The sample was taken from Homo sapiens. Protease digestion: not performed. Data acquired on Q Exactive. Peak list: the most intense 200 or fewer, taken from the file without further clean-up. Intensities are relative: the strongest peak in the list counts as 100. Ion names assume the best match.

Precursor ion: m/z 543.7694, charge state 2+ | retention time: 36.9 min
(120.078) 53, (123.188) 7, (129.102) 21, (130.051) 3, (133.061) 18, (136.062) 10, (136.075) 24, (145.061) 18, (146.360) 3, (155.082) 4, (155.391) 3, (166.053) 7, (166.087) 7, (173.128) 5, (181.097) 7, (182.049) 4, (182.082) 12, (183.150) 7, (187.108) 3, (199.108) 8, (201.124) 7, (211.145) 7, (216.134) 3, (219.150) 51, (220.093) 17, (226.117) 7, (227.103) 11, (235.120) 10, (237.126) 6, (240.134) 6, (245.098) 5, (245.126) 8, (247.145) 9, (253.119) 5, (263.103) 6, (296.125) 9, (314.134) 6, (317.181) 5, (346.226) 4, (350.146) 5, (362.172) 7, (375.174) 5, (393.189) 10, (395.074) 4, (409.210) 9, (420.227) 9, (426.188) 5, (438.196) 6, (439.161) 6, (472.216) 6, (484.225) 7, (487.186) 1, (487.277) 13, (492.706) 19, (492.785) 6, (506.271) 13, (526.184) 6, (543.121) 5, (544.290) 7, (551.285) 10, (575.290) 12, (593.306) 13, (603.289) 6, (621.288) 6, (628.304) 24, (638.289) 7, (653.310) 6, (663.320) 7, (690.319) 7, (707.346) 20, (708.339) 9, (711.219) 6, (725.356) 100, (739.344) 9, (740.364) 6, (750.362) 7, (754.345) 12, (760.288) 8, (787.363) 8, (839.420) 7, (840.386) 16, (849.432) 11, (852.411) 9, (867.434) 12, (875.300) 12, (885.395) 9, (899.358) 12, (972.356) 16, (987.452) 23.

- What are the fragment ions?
  y2 = 133.061, a2 = 219.150, y3 = 220.093, b2 = 247.145, DPH internal = 350.146, b3 = 362.172, PHGT internal = 393.189, PHGTL internal = 506.271, PHGTLS internal = 593.306, y7 = 628.304, b6 = 653.310, y8-18 = 707.346, y8 = 725.356, b7 = 754.345, y9 = 840.386, b8-18 = 849.432, b8 = 867.434, y10 = 987.452

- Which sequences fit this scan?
  VFDPHGTLSGG
Probability: 99%

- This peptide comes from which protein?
  Structural maintenance of chromosomes protein 2 (SMC2, O95347), residues 656 to 666.

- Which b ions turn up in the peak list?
  b2, b3, b6, b7 and b8.

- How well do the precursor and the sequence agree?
  Using the theoretical m/z of 543.7644, one obtains an error of +9.3 ppm.

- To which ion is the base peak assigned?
  The signal at m/z 725.356 is annotated y8: the last 8 residues (PHGTLSGG), charge 1+.